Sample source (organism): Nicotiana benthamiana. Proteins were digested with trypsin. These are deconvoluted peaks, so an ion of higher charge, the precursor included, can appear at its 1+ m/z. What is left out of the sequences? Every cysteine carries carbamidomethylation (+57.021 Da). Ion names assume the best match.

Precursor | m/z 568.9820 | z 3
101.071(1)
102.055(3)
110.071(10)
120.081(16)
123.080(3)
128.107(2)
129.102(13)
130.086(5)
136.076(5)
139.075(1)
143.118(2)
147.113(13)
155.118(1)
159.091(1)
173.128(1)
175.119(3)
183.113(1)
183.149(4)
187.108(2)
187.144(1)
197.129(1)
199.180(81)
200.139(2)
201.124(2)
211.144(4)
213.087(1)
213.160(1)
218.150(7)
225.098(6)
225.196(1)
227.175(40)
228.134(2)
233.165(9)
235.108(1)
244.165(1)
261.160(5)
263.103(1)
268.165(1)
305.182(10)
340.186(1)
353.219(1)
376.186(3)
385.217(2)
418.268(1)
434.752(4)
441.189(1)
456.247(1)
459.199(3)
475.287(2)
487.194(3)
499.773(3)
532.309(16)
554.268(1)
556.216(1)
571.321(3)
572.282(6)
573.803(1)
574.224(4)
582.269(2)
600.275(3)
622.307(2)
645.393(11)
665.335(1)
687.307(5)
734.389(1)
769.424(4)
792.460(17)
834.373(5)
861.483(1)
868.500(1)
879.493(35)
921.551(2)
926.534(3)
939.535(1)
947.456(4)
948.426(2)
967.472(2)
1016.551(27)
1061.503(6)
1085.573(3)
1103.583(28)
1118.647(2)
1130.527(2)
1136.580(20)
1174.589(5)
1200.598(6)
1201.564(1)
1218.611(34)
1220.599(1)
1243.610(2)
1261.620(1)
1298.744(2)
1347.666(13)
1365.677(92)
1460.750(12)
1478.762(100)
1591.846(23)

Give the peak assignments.
y1 (147.113) | y2 (218.150) | y3 (305.182) | y4 (418.268) | y5 (475.287) | y6 (532.309) | y7 (645.393) | y8 (792.460) | y9 (879.493) | y10 (1016.551) | y11 (1103.583) | y12 (1218.611) | y13 (1365.677) | y14 (1478.762) | y15 (1591.846) | b2 (227.175) | y1-H2O (129.102) | y1-NH3 (130.086) | y2-H2O (200.139) | y2-NH3 (201.124) | y9-H2O (861.483) | y10-H2O++ (499.773) | y11-H2O (1085.573) | y12-H2O (1200.598) | y13-H2O (1347.666) | y14-H2O (1460.750) | a2 (199.180) | internal SH (225.098) | internal LGG (228.134) | internal IF-CO (233.165) | internal SF (235.108) | internal IF (261.160) | internal FD (263.103) | internal IFD (376.186) | internal SHSF (459.199) | internal FDSH (487.194) | immonium H (110.071) | immonium F (120.081)

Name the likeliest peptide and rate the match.
1. LLIFDSHSFLGGLSAK - 99%